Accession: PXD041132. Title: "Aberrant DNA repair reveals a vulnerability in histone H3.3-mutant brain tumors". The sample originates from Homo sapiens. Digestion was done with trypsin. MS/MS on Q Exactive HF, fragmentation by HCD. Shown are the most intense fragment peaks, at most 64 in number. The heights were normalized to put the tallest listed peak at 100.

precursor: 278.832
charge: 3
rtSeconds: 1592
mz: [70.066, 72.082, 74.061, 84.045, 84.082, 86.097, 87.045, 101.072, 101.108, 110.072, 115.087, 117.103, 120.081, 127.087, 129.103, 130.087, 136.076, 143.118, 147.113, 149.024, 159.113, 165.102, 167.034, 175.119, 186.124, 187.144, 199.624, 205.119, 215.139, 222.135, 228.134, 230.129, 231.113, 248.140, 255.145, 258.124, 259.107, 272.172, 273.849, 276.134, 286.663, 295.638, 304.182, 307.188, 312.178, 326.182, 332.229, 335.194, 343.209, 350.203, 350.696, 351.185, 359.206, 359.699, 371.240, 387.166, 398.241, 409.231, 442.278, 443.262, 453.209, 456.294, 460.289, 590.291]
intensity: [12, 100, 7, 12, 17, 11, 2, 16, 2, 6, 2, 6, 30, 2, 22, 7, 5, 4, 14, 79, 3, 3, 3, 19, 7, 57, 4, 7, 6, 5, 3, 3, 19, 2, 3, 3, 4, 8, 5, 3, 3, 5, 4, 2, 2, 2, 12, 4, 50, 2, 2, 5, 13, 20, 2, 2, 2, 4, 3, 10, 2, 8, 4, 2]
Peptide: VQFQGKK
Match probability: 0.95
Lower-ranked matches: none found
Formula: C38H63N11O10
Intensity explained: 42%
Protein: Lupus La protein (SSB, P05455)
Fragment assignments: immonium V = 72.082, immonium F = 120.081, y1-H2O = 129.103, y6-NH3++ = 359.699, immonium K-NH3 = 84.082, immonium Q = 101.072, y1 = 147.113, y3 = 332.229, immonium Q-NH3 = 84.045, y4-NH3 = 443.262, y1++ = 74.061, y1-NH3 = 130.087, y4-NH3++ = 222.135, y4 = 460.289, y5++ = 304.182, b2 = 228.134, y4-H2O = 442.278, immonium K = 101.108